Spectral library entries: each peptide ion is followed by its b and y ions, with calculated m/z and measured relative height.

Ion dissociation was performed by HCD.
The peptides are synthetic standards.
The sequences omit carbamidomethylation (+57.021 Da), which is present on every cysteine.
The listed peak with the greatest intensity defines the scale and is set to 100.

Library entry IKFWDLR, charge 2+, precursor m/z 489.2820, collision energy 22
-----
175.119 [2%] y1
242.186 [28%] b2
288.203 [40%] y2
368.692 [1%] y5++
389.255 [7%] b3
403.230 [4%] y3
432.740 [32%] y6++
575.334 [1%] b4
589.309 [16%] y4
690.361 [25%] b5
736.378 [100%] y5
803.445 [1%] b6
864.473 [4%] y6
-----

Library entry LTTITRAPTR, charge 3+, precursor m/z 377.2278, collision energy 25
-----
175.119 [10%] y1
215.139 [9%] b2
351.206 [5%] y6++
373.219 [2%] y3
407.748 [13%] y7++
444.257 [2%] y4
458.272 [95%] y8++
478.282 [1%] b9++
508.796 [100%] y9++
600.358 [1%] y5
757.457 [1%] b7
-----

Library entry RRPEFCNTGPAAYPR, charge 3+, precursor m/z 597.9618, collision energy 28
-----
157.108 [15%] b2++
175.119 [21%] y1
270.156 [47%] b4++
272.172 [21%] y2
337.685 [26%] y6++
423.706 [12%] b6++
480.727 [22%] b7++
506.272 [14%] y4
531.251 [27%] b8++
559.762 [41%] b9++
577.309 [22%] y5
643.807 [24%] b11++
674.362 [62%] y6
679.325 [58%] b12++
731.383 [65%] y7
740.338 [28%] y13++
760.857 [100%] b13++
809.383 [12%] b14++
818.388 [14%] y14++
846.404 [11%] b6
946.474 [13%] y9
1253.573 [20%] y11
1479.669 [13%] y13
-----

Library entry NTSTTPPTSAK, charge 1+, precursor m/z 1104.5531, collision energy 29
-----
505.225 [2%] b5
600.335 [100%] y6
701.383 [7%] y7
802.430 [3%] y8
889.463 [6%] y9
958.448 [3%] b10
990.510 [2%] y10
-----

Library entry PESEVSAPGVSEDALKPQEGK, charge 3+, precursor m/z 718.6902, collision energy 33
-----
147.113 [12%] y1
204.134 [19%] y2
227.103 [55%] b2
314.135 [25%] b3
333.177 [10%] y3
435.756 [5%] y8++
443.177 [34%] b4
461.235 [4%] y4
493.269 [6%] y9++
542.246 [16%] b5
557.791 [2%] y10++
558.288 [100%] y5
601.307 [13%] y11++
629.278 [8%] b6
650.841 [7%] y12++
679.352 [3%] y13++
686.383 [27%] y6
700.315 [17%] b7
727.878 [84%] y14++
763.396 [13%] y15++
799.467 [11%] y7
806.912 [12%] y16++
854.389 [11%] b9
856.447 [4%] y17++
870.504 [13%] y8
953.457 [2%] b10
964.484 [5%] y19++
985.531 [14%] y9
1114.574 [7%] y10
1201.606 [24%] y11
1357.696 [6%] y13
1454.749 [17%] y14
-----

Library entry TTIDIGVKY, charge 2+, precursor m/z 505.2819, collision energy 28
-----
182.081 [20%] y1
203.103 [54%] b2
310.176 [37%] y2
316.187 [2%] b3
404.234 [5%] y7++
409.245 [3%] y3
431.214 [13%] b4
454.758 [3%] y8++
466.266 [24%] y4
544.298 [2%] b5
579.350 [31%] y5
601.319 [3%] b6
694.377 [63%] y6
700.388 [3%] b7
807.461 [100%] y7
828.483 [2%] b8
908.509 [15%] y8
-----